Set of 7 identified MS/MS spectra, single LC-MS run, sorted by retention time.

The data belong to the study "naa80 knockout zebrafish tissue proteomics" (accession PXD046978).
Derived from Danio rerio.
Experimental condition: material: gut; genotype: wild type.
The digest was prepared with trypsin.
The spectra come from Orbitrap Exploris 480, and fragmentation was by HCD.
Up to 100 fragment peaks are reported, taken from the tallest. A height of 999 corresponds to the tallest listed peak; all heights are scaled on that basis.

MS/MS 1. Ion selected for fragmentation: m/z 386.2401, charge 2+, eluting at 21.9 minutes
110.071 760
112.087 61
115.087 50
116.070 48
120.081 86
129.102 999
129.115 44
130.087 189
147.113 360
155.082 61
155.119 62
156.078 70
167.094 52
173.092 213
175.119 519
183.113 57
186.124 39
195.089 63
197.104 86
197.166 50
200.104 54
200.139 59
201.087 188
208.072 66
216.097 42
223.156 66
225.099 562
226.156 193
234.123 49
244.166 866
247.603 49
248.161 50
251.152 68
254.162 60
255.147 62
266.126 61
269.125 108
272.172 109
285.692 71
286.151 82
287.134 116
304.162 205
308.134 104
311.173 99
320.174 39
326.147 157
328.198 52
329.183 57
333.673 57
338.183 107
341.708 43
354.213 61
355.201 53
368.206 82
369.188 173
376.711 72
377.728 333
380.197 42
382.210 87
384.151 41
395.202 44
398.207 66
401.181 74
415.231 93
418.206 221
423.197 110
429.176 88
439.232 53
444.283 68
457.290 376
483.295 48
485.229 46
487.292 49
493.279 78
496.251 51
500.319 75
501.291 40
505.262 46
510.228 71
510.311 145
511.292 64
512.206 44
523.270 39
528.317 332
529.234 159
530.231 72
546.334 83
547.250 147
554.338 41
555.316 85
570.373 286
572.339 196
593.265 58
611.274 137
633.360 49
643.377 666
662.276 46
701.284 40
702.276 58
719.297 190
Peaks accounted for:
ion	m/z
y1	147.113
y2	244.166
y4	444.283
y5	572.339
y6	643.377
b2	200.139
b3	328.198
b4	415.231
b5	528.317
y1-H2O	129.102
y1-NH3	130.087
y2-H2O	226.156
y5-NH3	555.316
b2-NH3	183.113
b3-NH3	311.173
b4-NH3	398.207
b5-NH3	511.292
a5	500.319
prec-NH3^2	377.728
AQS-H2O internal	269.125
AQS internal	287.134
QSL internal	329.183
Call: KAQSLPK - very strong
PTMs: none
Theoretical neutral mass: 770.4650 Da
Intensity explained: 38%
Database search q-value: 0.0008

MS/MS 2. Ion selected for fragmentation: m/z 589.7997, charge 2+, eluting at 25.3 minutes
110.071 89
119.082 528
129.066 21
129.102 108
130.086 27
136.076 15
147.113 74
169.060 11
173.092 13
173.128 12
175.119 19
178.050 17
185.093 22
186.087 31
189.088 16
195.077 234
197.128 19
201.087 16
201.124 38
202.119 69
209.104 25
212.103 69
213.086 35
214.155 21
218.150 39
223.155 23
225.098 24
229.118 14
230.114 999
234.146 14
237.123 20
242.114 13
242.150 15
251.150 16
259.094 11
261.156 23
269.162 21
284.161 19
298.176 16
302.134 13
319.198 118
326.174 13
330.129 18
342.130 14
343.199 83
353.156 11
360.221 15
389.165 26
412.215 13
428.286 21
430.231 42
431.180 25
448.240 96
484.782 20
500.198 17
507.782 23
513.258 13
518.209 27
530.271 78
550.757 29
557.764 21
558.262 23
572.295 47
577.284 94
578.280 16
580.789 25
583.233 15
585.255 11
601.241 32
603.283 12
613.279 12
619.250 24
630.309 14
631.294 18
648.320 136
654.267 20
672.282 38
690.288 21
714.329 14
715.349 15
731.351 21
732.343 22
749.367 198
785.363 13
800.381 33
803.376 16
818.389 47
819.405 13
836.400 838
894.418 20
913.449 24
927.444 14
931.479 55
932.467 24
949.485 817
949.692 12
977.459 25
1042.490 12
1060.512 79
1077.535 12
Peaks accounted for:
ion	m/z
y1	147.113
y2	218.150
y3	319.198
y4	448.240
y5	577.284
y6	648.320
y7	749.367
y8	836.400
y9	949.485
y10	1077.535
b2	230.114
b3	343.199
b4	430.231
b7	731.351
y1-H2O	129.102
y1-NH3	130.086
y2-NH3	201.124
y6-H2O	630.309
y6-NH3	631.294
y7-NH3	732.343
y8-H2O	818.389
y9-H2O	931.479
y10-NH3	1060.512
y10-H2O^2	530.271
b2-H2O	212.103
b2-NH3	213.086
b3-NH3	326.174
b4-H2O	412.215
b7-NH3	714.329
a2	202.119
prec-H2O^2	580.789
TA internal	173.092
ST internal	189.088
AE internal	201.087
QI-CO internal	214.155
QI internal	242.150
EE internal	259.094
TAE internal	302.134
AEE internal	330.129
STAE internal	389.165
TAEE internal	431.180
Call: TQISTAEETAK - very strong
PTMs: none
Theoretical neutral mass: 1177.5826 Da
Intensity explained: 70%
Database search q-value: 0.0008

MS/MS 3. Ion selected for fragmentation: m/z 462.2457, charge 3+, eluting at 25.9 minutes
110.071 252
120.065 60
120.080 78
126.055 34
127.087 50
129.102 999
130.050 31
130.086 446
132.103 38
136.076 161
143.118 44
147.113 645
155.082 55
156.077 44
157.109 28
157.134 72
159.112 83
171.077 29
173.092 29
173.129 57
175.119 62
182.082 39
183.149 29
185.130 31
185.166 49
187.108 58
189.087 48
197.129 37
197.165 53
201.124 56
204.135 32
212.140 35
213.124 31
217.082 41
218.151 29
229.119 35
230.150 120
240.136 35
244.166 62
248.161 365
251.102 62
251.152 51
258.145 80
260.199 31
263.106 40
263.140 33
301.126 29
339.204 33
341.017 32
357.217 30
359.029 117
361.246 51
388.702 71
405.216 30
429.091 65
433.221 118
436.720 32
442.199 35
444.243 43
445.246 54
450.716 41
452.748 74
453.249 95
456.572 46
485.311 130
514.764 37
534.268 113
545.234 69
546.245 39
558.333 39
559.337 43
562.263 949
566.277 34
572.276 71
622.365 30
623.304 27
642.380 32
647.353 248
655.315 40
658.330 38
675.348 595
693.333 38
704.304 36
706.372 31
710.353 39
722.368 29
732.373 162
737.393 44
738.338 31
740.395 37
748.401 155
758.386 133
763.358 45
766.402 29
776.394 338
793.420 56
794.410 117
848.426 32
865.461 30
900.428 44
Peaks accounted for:
ion	m/z
y1	147.113
y4	485.311
y5	622.365
y6	737.393
y7	865.461
y8^2	514.764
y9^2	572.276
b3	357.217
b6	763.358
b7	900.428
b7^2	450.716
y1-H2O	129.102
y1-NH3	130.086
y2-NH3	258.145
y7-NH3	848.426
b3-H2O	339.204
b7-NH3^2	442.199
prec-NH3^3	456.572
Imm-H	110.071
Imm-Y	136.076
Call: KIDYQDHPLQK - very strong
PTMs: none
Theoretical neutral mass: 1383.7147 Da
Intensity explained: 33%
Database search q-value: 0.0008

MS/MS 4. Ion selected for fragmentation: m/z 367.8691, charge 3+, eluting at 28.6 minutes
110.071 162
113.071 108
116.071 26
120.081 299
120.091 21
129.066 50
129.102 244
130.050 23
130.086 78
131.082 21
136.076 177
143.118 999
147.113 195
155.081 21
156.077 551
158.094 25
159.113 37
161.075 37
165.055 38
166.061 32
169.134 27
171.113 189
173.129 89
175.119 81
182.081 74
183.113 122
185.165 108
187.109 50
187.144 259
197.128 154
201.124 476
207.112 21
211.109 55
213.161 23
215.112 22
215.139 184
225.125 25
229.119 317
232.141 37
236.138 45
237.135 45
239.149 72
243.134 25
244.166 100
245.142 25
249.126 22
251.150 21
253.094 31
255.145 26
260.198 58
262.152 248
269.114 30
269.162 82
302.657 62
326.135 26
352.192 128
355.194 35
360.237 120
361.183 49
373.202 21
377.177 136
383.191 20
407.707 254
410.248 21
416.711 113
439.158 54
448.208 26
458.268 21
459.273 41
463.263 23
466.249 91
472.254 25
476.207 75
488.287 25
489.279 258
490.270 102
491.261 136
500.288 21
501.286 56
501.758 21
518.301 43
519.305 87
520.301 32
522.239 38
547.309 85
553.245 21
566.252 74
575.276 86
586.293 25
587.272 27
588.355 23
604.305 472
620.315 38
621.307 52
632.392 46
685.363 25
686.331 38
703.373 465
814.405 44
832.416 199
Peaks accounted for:
ion	m/z
y1	147.113
y3	360.237
y4	489.279
y4^2	245.142
y5	604.305
y5^2	302.657
y6	703.373
y6^2	352.192
y7	832.416
y7^2	416.711
y8^2	466.249
b2	171.113
y1-H2O	129.102
y1-NH3	130.086
y4-NH3	472.254
y4-H2O^2	236.138
y5-H2O	586.293
y5-NH3	587.272
y6-H2O	685.363
y7-H2O	814.405
y7-H2O^2	407.707
a2	143.118
Call: GLVEVDEGRK - very strong
PTMs: none
Theoretical neutral mass: 1100.5826 Da
Intensity explained: 40%
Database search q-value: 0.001

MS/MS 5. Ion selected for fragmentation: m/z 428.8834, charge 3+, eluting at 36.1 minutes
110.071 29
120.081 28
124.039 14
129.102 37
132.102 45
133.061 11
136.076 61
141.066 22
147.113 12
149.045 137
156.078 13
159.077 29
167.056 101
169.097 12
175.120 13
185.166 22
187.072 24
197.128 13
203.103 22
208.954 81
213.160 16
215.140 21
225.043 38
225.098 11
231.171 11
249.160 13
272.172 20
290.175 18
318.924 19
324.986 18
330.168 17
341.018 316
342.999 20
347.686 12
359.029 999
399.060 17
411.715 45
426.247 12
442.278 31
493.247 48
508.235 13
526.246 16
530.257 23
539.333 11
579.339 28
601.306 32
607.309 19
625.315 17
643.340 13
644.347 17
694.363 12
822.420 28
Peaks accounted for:
ion	m/z
y1	175.120
y2	272.172
y4	442.278
y5	579.339
y5^2	290.175
y6	694.363
y6^2	347.686
y8	822.420
y8^2	411.715
y9^2	493.247
b2	187.072
a2	159.077
Imm-H	110.071
Imm-Y	136.076
Call: GEIYGADHGIPR - very strong
PTMs: none
Theoretical neutral mass: 1283.6258 Da
Intensity explained: 15%
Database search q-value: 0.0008

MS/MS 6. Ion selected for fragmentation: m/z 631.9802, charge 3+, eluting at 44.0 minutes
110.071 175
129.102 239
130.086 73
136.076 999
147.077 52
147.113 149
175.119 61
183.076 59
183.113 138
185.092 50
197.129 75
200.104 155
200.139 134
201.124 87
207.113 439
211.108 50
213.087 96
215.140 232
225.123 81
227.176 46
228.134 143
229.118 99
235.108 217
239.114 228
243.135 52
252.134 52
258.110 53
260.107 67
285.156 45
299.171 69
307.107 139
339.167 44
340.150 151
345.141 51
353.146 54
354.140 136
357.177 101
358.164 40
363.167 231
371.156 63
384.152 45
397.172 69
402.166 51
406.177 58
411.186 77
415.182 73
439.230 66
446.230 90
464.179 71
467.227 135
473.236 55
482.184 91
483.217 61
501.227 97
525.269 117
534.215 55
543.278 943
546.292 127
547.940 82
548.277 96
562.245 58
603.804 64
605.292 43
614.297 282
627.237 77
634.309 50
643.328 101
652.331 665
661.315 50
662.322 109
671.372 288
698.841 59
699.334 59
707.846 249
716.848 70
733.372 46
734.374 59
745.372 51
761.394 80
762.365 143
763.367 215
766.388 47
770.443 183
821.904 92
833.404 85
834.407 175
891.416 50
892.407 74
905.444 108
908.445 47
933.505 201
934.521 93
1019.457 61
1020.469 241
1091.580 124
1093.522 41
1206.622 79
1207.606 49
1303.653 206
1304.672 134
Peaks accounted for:
ion	m/z
y1	147.113
y4	446.230
y5	543.278
y6	671.372
y7	770.443
y8	933.505
y10	1091.580
y10^2	546.292
y11^2	603.804
y12	1303.653
y12^2	652.331
y13^2	716.848
y14^2	766.388
b2	235.108
b3	363.167
y1-H2O	129.102
y1-NH3	130.086
y5-H2O	525.269
y12-H2O^2	643.328
y13-H2O^2	707.846
y15-NH3^2	821.904
a2	207.113
PS internal	185.092
AQ internal	200.104
QV-CO internal	200.139
VE-CO internal	201.124
VE-H2O internal	211.108
PD internal	213.087
QV internal	228.134
VE internal	229.118
AQV internal	299.171
QVE-H2O internal	339.167
QVE internal	357.177
PDGT internal	371.156
PPSD internal	397.172
Imm-Y	136.076
Call: YAQVEPDGTYVKPPSDK - very strong
PTMs: none
Theoretical neutral mass: 1892.9156 Da
Intensity explained: 55%
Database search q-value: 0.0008
Probably mixed in: ELDAATVEEER, 2+, precursor 631.30. Ions: y1 175.119, b2 243.135, b3 358.164, y4 562.245, y5 661.315, y6 762.365, y7 833.404

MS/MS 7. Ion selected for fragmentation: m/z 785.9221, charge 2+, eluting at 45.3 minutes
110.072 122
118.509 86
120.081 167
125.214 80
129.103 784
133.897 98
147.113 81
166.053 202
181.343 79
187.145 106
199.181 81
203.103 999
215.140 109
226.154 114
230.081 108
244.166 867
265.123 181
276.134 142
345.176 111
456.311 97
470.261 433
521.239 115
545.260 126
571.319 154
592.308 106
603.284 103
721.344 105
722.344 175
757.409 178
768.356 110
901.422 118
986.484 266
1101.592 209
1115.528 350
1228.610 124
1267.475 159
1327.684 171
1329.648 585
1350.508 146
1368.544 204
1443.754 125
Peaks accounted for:
ion	m/z
y1	147.113
y2	244.166
y4	470.261
y7	757.409
y9	986.484
y10	1115.528
y11	1228.610
y12	1329.648
b4	456.311
b10	1101.592
b12	1327.684
y1-H2O	129.103
y2-H2O	226.154
Call: KITIENDSSLPEPK - very strong
PTMs: none
Theoretical neutral mass: 1569.8250 Da
Intensity explained: 49%
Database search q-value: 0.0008